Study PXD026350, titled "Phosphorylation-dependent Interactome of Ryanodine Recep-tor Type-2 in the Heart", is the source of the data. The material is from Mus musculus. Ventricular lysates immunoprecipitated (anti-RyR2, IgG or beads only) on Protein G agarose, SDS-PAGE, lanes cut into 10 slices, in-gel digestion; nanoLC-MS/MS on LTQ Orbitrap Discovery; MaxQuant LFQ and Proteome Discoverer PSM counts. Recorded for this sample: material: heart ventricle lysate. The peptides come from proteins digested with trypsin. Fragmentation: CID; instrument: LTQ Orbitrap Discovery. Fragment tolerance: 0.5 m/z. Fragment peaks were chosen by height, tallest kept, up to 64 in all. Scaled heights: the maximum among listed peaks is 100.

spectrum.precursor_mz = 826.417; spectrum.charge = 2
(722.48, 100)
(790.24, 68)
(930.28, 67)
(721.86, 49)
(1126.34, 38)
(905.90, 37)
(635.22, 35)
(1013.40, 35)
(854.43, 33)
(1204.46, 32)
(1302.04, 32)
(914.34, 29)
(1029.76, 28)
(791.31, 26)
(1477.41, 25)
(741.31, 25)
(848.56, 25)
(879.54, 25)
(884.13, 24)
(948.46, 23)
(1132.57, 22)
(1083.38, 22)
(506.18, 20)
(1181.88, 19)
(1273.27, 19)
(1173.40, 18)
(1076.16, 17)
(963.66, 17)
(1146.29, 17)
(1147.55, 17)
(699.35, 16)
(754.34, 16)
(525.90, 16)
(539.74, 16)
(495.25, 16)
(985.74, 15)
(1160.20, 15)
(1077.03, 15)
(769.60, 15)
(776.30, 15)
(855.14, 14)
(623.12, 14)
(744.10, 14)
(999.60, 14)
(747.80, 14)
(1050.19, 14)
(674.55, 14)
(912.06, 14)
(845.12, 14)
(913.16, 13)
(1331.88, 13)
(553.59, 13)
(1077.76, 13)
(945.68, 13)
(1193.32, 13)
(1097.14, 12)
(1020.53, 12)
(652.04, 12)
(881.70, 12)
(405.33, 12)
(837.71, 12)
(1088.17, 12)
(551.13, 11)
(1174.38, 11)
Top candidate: C(cam)SSLQQLISETMVR
Probability: 99%
Competing matches: -
Calculated monoisotopic mass: 1650.8069 Da | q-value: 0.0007 | From protein: Ryanodine receptor 2 (Ryr2, E9Q401) | Organism: Mus musculus | Order not shown by the fragments: C1-L4, M12-V13
Identified fragments:
722.48	y6
930.28	b8
635.22	y5
1204.46	y10
1477.41	b13
948.46	y8
506.18	y4
1146.29	b10
405.33	y3